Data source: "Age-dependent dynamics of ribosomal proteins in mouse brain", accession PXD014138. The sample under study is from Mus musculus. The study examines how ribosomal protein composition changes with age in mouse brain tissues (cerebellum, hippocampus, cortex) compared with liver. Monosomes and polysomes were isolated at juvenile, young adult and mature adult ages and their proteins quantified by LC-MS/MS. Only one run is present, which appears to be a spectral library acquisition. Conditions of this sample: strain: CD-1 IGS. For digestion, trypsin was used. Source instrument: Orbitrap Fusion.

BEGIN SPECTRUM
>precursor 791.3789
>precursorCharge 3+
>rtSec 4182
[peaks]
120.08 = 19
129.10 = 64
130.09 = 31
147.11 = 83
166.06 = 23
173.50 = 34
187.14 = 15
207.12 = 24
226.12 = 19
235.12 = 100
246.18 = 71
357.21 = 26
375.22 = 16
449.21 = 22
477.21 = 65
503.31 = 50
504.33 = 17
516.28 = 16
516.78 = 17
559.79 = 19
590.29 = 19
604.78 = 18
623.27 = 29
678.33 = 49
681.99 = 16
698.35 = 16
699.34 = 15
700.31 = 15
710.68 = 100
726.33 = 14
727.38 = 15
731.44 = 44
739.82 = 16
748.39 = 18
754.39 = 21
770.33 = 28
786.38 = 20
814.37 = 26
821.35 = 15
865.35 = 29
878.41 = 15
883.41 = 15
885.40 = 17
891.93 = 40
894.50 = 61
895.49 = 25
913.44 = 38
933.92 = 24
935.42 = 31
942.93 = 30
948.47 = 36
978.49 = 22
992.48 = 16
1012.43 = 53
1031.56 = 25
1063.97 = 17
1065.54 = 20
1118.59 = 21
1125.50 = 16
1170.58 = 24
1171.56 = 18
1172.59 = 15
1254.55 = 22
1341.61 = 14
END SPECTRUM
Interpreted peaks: y1 (147.11) | y2 (246.18) | y3 (375.22) | y4 (503.31) | y6 (731.44) | y7 (894.50) | y8 (1031.56) | y8^2+ (516.28) | y9 (1118.59) | y9^2+ (559.79) | y12^2+ (754.39) | y14^2+ (891.93) | y15^2+ (948.47) | y16^3+ (678.33) | y17^3+ (710.68) | b4 (477.21) | b5 (590.29) | b7 (865.35) | b8 (1012.43) | b9 (1125.50) | b10 (1254.55) | b12^2+ (739.82) | b13^2+ (821.35) | b15^2+ (935.42) | b17^2+ (1063.97) | y1-H2O (129.10) | y1-NH3 (130.09) | y3-H2O (357.21) | y14-NH3^2+ (883.41) | a4 (449.21) | PH-CO internal (207.12) | PH internal (235.12) | PHLC[+57.0215]DF internal (770.33) | Imm-F (120.08) | y8^2+ iso1 (516.78)
Possible peptides: {"[+27.9949]-VDPHLC[+57.0215]DFLESHYLDKEVK": "55%", "other": "45%"}